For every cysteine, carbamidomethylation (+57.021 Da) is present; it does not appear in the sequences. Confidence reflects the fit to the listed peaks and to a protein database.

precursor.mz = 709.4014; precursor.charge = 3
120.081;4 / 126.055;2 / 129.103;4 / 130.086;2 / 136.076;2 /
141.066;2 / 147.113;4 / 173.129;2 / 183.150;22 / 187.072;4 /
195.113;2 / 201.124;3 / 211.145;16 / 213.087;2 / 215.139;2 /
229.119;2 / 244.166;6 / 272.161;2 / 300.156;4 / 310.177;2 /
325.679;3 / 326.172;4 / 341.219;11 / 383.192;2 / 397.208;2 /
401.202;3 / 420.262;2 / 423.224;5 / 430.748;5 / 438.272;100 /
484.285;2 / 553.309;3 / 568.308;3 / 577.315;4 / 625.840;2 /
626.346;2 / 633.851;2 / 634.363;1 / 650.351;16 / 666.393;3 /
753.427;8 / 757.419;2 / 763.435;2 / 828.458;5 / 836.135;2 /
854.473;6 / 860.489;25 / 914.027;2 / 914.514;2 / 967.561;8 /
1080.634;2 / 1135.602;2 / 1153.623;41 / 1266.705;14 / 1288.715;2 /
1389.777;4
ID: ADLTSLRAPLDIPIPDPPPK
Probability: 0.99
Modifications: none
Calculated monoisotopic mass: 2125.1783 Da
Precursor mass error: +1.9 ppm
Bonds covered: 13 of 19
Protein match: Proteasome activator complex subunit 2 (PSME2, Q9UL46)
Protein positions: 55-74
Organism: Homo sapiens
Precursor neutral mass: 2125.182 Da
Residues whose order the peaks leave open: A1-D2, S5-R7, P9-D11, P15-D16
Annotation:
  438.27 y4
  1153.62 b11
  860.49 y8
  183.15 internal PL-28
  650.35 y6
  211.15 internal PL
  1266.71 b12
  341.22 y3
  244.17 y2
  430.75 y8^2+
  423.22 internal PIPD
  828.46 b8
  300.16 b3
  577.32 b11^2+
  147.11 y1
  326.17 internal PLD
  187.07 b2
  129.10 y1-18
  568.31 b11-18^2+
  325.68 y6^2+
  201.12 internal SL
  401.20 b4
  213.09 internal PD
  757.42 b7
  420.26 y4-18
  397.21 internal APLD
  763.44 y7
  215.14 internal LT
  383.19 b4-18
  130.09 y1-17
  195.11 internal PP
  1135.60 b11-18
  914.03 y17^2+
  633.85 b12^2+
  272.16 a3
  173.13 internal SL-28
  229.12 internal DL

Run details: Source organism: Homo sapiens. Recorded for this sample: method: Q Exactive, LC-MS/MS. Precursor fragmentation: HCD.